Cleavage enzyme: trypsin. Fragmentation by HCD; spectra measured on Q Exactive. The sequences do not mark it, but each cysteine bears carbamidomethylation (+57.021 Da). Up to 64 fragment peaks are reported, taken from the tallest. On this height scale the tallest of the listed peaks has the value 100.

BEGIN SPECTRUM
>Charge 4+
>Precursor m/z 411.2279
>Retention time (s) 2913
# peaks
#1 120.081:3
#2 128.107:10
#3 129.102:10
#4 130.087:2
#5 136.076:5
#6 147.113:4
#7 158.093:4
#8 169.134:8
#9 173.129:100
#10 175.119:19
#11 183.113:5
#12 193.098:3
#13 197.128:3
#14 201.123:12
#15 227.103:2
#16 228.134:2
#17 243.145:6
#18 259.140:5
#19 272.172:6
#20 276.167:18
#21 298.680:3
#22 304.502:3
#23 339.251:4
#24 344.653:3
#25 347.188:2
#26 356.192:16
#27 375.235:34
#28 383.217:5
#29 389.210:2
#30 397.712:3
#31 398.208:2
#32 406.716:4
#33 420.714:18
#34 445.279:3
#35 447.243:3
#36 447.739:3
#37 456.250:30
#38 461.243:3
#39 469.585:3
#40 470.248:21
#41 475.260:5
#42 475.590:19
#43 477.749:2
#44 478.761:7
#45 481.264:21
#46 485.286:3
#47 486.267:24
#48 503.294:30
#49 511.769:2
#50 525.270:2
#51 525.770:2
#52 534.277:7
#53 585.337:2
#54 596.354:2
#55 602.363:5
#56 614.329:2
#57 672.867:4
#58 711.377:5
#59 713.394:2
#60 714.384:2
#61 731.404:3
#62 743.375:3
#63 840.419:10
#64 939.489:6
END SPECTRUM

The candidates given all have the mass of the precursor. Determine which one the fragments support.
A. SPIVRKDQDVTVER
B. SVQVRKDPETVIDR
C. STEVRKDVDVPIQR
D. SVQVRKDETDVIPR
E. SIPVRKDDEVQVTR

It's E: SIPVRKDDEVQVTR. b and y ions matched in the spectrum: 3 for A, 2 for B, 2 for C, 2 for D and 11 for E.

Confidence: 0.99
Peak identities:
- 175.119: y1
- 276.167: y2
- 375.235: y3
- 503.294: y4
- 602.363: y5
- 731.404: y6
- 672.867: y11++
- 481.264: y12+++
- 201.123: b2
- 456.250: b8++
- 304.502: b8+++
- 158.093: y1-NH3
- 259.140: y2-NH3
- 485.286: y4-H2O
- 486.267: y4-NH3
- 243.145: y4-H2O++
- 585.337: y5-NH3
- 713.394: y6-H2O
- 714.384: y6-NH3
- 614.329: y10-H2O++
- 183.113: b2-H2O
- 447.243: b8-H2O++
- 447.739: b8-NH3++
- 511.769: b9-H2O++
- 173.129: a2
- 169.134: int PV-CO
- 197.128: int PV
- 228.134: int VQ
- 596.354: int PVRKD
- 711.377: int PVRKDD